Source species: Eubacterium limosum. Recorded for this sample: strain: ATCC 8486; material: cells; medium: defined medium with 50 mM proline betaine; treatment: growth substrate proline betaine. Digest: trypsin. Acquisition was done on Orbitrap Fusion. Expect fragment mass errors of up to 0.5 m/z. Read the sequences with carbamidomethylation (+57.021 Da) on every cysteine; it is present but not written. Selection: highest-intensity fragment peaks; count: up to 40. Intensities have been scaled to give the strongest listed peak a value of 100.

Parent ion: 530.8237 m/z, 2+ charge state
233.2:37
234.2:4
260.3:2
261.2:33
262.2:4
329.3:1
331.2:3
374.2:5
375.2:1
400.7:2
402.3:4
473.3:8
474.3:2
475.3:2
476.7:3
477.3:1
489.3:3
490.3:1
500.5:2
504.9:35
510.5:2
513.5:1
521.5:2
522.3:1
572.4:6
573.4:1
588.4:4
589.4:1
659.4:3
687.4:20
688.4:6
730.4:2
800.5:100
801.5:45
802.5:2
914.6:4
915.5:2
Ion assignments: {"260.3": "y2 +LK", "331.2": "y3 +A", "402.3": "y4 +A", "473.3": "y5 +A", "572.4": "y6 +V", "687.4": "y7 +D", "800.5": "y8 +I", "261.2": "b2 +FI", "374.2": "b3 +I", "489.3": "b4 +D", "588.4": "b5 +V", "659.4": "b6 +A", "730.4": "b7 +A", "914.6": "b9 +AL", "233.2": "a2", "375.2": "b3+i", "474.3": "y5+i", "490.3": "b4+i", "573.4": "y6+i", "589.4": "b5+i", "688.4": "y7+i", "915.5": "b9+i"}
Match: FIIDVAAALK, probability 0.99
Formula: C51H85N11O13
Calculated mass: 1059.6328 Da
Precursor error: +0.0 ppm
Explained intensity: 70%
Cleavages seen: 8 of 9
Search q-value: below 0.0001
Order not fixed by the main ion series: F1-I2